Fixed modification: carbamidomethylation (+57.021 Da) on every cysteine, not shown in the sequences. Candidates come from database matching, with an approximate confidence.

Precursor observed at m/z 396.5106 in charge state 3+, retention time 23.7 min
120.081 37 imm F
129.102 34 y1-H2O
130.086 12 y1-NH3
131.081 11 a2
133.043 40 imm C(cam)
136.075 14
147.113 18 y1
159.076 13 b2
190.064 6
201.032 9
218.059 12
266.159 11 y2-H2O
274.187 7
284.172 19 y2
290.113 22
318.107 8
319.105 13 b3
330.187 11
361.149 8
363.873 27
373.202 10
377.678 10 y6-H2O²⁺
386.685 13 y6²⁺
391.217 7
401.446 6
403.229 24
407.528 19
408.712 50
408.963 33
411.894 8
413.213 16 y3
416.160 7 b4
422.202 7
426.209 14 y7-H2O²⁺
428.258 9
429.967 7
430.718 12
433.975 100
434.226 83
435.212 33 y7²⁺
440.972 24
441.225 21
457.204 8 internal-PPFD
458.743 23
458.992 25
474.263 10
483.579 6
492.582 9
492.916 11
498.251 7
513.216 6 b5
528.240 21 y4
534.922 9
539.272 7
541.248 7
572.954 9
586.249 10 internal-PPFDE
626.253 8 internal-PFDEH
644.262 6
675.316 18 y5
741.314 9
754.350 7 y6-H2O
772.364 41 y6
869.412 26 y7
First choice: TGCPPFDEHK
Match probability: 0.99
Other contenders: -
PTMs: only the fixed ones
Formula: C51H74N14O17S
Precursor mass error: +1.9 ppm
Matched intensity: 40%
Backbone bonds with an ion: 8 of 9
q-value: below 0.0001
Protein: von Willebrand factor (VWF, P04275)
Residues: 2691-2700
Organism: Homo sapiens
Precursor neutral mass: 1186.510 Da
Cleavage: one end was not made by the enzyme

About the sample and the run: The sample comes from Homo sapiens. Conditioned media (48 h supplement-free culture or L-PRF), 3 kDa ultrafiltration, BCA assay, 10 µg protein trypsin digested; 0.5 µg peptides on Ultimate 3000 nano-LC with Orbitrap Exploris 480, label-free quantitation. Sample details: material: L-PRF conditioned medium; extract: conditioned medium, 3 kDa ultrafiltration. enzyme=trypsin. Fragmentation was carried out by HCD.